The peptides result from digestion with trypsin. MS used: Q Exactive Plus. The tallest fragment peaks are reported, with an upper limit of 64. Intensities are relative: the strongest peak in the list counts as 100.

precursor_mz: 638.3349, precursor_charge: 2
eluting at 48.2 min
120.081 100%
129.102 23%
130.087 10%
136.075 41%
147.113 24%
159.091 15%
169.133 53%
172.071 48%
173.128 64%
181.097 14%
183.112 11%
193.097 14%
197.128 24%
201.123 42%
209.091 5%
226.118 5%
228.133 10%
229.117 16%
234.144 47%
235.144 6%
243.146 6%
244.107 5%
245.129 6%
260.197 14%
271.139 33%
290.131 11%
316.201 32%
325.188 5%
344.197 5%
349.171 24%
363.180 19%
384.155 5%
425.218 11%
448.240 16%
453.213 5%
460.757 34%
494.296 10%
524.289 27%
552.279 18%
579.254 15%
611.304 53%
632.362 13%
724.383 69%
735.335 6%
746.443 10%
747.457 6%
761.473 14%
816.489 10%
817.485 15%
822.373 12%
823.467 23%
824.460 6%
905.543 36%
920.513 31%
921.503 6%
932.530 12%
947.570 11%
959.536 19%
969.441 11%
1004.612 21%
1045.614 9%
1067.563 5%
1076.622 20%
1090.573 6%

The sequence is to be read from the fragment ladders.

From precursor m/z 638.3349 and charge 2+, the neutral mass comes to 1274.655 Da.

Starting from water plus a proton (19.018), the y series reads from the C-terminus:
y1 147.113: +128.095 = K
y2 234.144: +87.031 = S
y3 349.171: +115.027 = D
y4 448.240: +99.069 = V
y5 611.304: +163.064 = Y
y6 724.383: +113.079 = L/I
y7 823.467: +99.084 = V
y8 920.513: +97.046 = P
y9 1067.563: +147.050 = F
Spacing between the final y ion and MH+: 208.10 = a gap, perhaps A + H

b series read N-terminus first; origin at a proton (1.007):
b2 209.091: +208.084 = a gap, perhaps A + H
b4 453.213: +244.122 = a gap, perhaps F + P, or L/I + M
b5 552.279: +99.066 = V

The steps fix [208.084]FPVLYVDSK, where a mass stands for residues that they leave open. Leu and Ile weigh the same, so both are written L.

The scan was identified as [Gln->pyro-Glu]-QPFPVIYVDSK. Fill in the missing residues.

208.084: [Gln->pyro-Glu]-QP, 208.085 by calculation
The peptide's calculated mass is 1274.655 Da.

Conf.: 0.99
Ion assignments: 120.08: immonium F; 129.10: y1-H2O; 130.09: y1-NH3; 136.08: immonium Y; 147.11: y1; 169.13: int(PV-CO); 181.10: a2; 197.13: int(PV); 209.09: b2; 234.14: y2; 245.13: int(PF); 344.20: int(FPV); 349.17: y3; 425.22: a4; 448.24: y4; 453.21: b4; 460.76: y8 2+; 524.29: a5; 552.28: b5; 611.30: y5; 724.38: y6; 823.47: y7; 920.51: y8; 1067.56: y9